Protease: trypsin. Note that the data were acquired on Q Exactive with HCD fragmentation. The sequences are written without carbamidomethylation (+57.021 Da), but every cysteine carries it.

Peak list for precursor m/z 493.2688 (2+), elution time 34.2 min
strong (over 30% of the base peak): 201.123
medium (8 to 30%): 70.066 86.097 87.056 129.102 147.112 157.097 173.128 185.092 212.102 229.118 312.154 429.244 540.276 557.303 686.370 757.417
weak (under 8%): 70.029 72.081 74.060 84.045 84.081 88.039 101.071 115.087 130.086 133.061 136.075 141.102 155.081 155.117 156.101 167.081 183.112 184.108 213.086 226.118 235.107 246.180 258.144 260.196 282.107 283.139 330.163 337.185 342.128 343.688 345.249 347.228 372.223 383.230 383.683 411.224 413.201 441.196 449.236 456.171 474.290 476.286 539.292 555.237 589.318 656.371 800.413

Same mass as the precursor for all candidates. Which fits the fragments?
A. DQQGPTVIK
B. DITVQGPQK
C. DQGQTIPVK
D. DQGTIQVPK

Option B. Matching the b and y ions to the spectrum gives 2 for A, 7 for B, 2 for C and 1 for D.

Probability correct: 99%
Identified fragments:
- Imm-P, 70.066
- Imm-V, 72.081
- Imm-T, 74.060
- Imm-Q-NH3, 84.045
- Imm-K-NH3, 84.081
- Imm-L/I, 86.097
- a1, 88.039
- Imm-Q, 101.071
- y1-H2O, 129.102
- y1-NH3, 130.086
- y1, 147.112
- internal GP, 155.081
- a2, 201.123
- internal PQ, 226.118
- b2, 229.118
- y2-NH3, 258.144
- internal QGP, 283.139
- b3-H2O, 312.154
- b3, 330.163
- y3, 372.223
- b4-H2O, 411.224
- y4, 429.244
- y6, 656.371
- y7, 757.417
Apparently also in the isolation window: SPNPDEVVK [z=2] - b2 185.092, y2 246.180, y3 345.249, y4 474.290, y5 589.318, y6 686.370, y7 800.413